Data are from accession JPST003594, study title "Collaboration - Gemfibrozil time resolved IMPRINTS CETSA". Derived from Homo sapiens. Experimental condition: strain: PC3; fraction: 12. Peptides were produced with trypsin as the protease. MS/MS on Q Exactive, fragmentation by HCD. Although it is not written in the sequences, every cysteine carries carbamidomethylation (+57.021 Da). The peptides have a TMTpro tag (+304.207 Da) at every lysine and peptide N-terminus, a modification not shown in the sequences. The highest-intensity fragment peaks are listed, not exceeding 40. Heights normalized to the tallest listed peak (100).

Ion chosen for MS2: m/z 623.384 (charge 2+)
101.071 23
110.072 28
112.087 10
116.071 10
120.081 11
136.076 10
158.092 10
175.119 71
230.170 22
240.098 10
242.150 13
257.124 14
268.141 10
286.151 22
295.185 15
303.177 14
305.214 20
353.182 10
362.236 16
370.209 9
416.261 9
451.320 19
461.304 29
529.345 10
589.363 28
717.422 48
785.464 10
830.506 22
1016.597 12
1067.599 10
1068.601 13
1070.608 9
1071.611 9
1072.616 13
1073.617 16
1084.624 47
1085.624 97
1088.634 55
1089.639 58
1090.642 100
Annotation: y1 175.119; b4 717.422; b2 461.304; b3 589.363; imm. Q 101.071; y2-17 286.151; b5 830.506; cleaved tag 305.214; b1 362.236; y2 303.177; imm. R-17 112.087; y1-17 158.092; y6 785.464; y4 529.345; y3 416.261; internal QQL 370.209
Suggested sequence: GVQQLIQR
How sure: firm, 99%
Modified residues: only the fixed ones
Molecular formula: C48[13C]7H97N15[15N]2O15
Bond coverage: 7 of 7
From protein: Xaa-Pro aminopeptidase 3 (XPNPEP3, Q9NQH7)
Species: Homo sapiens
Residues the ladder does not order: none